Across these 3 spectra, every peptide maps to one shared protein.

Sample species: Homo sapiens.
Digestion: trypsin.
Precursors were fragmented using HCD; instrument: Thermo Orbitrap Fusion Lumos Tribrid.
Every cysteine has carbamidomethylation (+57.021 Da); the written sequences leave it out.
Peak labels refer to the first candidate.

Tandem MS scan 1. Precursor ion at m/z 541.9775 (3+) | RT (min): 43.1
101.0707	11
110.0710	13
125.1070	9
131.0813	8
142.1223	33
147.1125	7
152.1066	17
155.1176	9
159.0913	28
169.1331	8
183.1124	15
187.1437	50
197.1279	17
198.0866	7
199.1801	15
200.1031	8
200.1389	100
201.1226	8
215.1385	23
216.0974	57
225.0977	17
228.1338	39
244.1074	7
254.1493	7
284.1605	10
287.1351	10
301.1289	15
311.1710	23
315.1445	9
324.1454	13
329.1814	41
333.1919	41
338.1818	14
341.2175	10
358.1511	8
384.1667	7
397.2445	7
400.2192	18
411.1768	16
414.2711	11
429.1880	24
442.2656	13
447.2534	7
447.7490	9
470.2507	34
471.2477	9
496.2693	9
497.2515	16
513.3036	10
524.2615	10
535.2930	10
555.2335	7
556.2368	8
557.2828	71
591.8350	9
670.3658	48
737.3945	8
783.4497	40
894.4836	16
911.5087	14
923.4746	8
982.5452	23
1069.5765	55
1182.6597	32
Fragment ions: internal NI-CO = 200.1389 | y4 = 557.2828 | internal TN = 216.0974 | y9 = 1069.5765 | a2 = 187.1437 | y5 = 670.3658 | y2 = 333.1919 | b3 = 329.1814 | y6 = 783.4497 | internal NI = 228.1338 | y3 = 470.2507 | y10 = 1182.6597 | imm. W = 159.0913 | b3-H2O = 311.1710 | y8 = 982.5452 | b2 = 215.1385 | internal LSAQ = 400.2192 | internal SH = 225.0977 | b2-H2O = 197.1279 | y7-NH3 = 894.4836 | internal SHW = 411.1768 | internal LS-H2O = 183.1124 | y7 = 911.5087 | internal ISH = 338.1818 | internal HW = 324.1454 | imm. H = 110.0710 | b4 = 442.2656 | a4 = 414.2711 | imm. Q = 101.0707 | internal ISHW = 524.2615 | internal NIL = 341.2175 | y9(2+) = 535.2930 | internal SAQ = 287.1351 | y7-NH3(2+) = 447.7490 | y10(2+) = 591.8350 | internal AQ = 200.1031 | internal LS = 201.1226 | y1 = 147.1125 | y7-H2O(2+) = 447.2534 | internal TN-H2O = 198.0866
Top hit: LTNILSAQLISHWK
Confidence: very high

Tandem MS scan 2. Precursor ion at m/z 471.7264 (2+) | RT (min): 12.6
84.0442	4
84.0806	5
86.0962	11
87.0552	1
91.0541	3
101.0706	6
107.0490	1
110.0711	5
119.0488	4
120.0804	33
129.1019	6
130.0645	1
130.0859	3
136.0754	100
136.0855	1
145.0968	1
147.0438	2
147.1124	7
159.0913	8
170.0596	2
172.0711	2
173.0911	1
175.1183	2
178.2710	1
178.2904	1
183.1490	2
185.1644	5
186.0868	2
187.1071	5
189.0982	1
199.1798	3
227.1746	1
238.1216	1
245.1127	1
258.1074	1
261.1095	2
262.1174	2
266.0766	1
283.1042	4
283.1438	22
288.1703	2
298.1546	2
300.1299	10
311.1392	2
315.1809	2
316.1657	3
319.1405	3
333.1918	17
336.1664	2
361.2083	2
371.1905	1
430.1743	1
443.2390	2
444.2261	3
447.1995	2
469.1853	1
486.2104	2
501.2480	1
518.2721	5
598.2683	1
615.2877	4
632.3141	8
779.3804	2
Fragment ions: imm. Y = 136.0754 | imm. F = 120.0804 | a2 = 283.1438 | y2 = 333.1918 | internal NGQ = 300.1299 | imm. W = 159.0913 | y5 = 632.3141 | y1 = 147.1124 | imm. Q = 101.0706 | y1-H2O = 129.1019 | y4 = 518.2721 | imm. K-NH3 = 84.0806 | imm. Q-NH3 = 84.0442 | y5-NH3 = 615.2877 | y1-NH3 = 130.0859 | internal FNG = 319.1405 | y2-NH3 = 316.1657 | y3-NH3 = 444.2261 | internal FN = 262.1174 | y6 = 779.3804 | internal NGQW = 486.2104 | internal GQ = 186.0868 | y3-H2O = 443.2390 | internal NG = 172.0711 | internal FNGQ = 447.1995 | b2 = 311.1392 | y2-H2O = 315.1809 | y4-NH3 = 501.2480 | imm. N = 87.0552
Top hit: YFNGQWK
Confidence: very high

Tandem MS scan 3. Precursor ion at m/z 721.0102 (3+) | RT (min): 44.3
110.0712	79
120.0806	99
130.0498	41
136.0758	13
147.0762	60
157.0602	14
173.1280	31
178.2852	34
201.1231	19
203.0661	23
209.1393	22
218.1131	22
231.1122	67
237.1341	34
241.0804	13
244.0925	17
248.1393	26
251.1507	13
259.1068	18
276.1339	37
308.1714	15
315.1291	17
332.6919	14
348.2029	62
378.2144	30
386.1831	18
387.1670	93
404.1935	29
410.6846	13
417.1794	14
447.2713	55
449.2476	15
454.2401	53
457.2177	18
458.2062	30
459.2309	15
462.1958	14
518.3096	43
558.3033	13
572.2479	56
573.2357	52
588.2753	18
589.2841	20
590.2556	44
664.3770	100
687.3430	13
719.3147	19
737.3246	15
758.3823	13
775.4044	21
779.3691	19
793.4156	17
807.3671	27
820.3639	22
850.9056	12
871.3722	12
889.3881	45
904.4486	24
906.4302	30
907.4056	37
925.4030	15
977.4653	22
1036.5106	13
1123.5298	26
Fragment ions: y6 = 664.3770 | imm. F = 120.0806 | b3-NH3 = 387.1670 | imm. H = 110.0712 | internal PLH = 348.2029 | y1 = 147.0762 | b5-H2O = 572.2479 | internal PLHV = 447.2713 | y4 = 454.2401 | b5 = 590.2556 | internal PLHVA = 518.3096 | y1-NH3 = 130.0498 | b2 = 276.1339 | internal HV = 237.1341 | internal SL-CO = 173.1280 | b4-NH3 = 458.2062 | b3 = 404.1935 | a2 = 248.1393 | y10 = 1123.5298 | y8-NH3 = 904.4486 | internal SD = 203.0661 | b7-H2O = 820.3639 | internal HV-CO = 209.1393 | y2 = 218.1131 | y7-H2O = 775.4044 | b6-H2O = 719.3147 | internal SL = 201.1231 | b4-H2O = 457.2177 | b2-NH3 = 259.1068 | b3-H2O = 386.1831 | internal QAD = 315.1291 | y7 = 793.4156 | internal DQ = 244.0925 | b8 = 925.4030 | internal HVA = 308.1714 | b6 = 737.3246 | internal FQAD = 462.1958 | y6(2+) = 332.6919 | y9 = 1036.5106 | internal LH = 251.1507
Top hit: QFQADFTSLSDQEPLHVAQ
Confidence: very high

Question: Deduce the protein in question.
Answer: Plasminogen activator inhibitor 1 (SERPINE1, P05121).

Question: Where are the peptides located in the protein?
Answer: YFNGQWK (193-199), LTNILSAQLISHWK (273-286), QFQADFTSLSDQEPLHVAQ (324-342).

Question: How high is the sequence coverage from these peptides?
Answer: Coverage by residue: 40 of 402 (10%).